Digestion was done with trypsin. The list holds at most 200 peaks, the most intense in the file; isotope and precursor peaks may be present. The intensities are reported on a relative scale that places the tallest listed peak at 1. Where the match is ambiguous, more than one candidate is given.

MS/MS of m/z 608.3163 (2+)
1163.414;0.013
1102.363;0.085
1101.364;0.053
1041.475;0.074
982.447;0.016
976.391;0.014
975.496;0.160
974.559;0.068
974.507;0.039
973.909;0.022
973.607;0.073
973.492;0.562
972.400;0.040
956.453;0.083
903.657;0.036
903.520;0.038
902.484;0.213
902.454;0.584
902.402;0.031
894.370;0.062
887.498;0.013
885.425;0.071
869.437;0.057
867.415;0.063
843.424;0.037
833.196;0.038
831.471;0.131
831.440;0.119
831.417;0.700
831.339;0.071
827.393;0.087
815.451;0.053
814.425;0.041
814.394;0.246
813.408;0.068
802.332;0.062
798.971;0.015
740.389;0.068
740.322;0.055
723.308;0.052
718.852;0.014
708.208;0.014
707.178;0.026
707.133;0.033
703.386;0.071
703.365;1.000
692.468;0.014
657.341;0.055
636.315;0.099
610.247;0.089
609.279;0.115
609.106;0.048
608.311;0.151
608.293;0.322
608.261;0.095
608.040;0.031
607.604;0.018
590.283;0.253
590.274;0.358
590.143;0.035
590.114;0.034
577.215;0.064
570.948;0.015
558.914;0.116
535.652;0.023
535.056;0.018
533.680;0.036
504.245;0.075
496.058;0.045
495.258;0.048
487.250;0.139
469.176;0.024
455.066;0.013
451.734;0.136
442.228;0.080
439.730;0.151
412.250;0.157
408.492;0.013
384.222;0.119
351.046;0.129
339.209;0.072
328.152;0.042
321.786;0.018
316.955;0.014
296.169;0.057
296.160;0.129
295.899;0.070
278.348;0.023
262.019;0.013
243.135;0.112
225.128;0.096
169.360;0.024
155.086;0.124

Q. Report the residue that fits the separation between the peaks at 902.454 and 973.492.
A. Observed difference: 71.038. Matching residue: alanine (A). Residue mass: 71.037.

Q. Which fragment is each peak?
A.
590.274	y5+
703.365	y6+
831.417	y7+
902.454	y8+
451.734	y8++
973.492	y9+
487.250	y9++
243.135	b2+
740.389	b7+
869.437	b8+
813.408	y7-H2O+
814.394	y7-NH3+
885.425	y8-NH3+
956.453	y9-NH3+
225.128	b2-H2O+
296.160	b3-H2O+
495.258	b5-H2O+
608.311	prec++
384.222	internal LAAQ

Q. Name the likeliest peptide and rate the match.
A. ELAAQLNEEAK - 99%

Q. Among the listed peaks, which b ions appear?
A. b2, b7 and b8.

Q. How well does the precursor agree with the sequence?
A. Error in ppm: +3.1 (calculated m/z 608.3144).

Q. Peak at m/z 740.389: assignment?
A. The signal at m/z 740.389 is annotated b7+: the first 7 residues (ELAAQLN), charge 1+.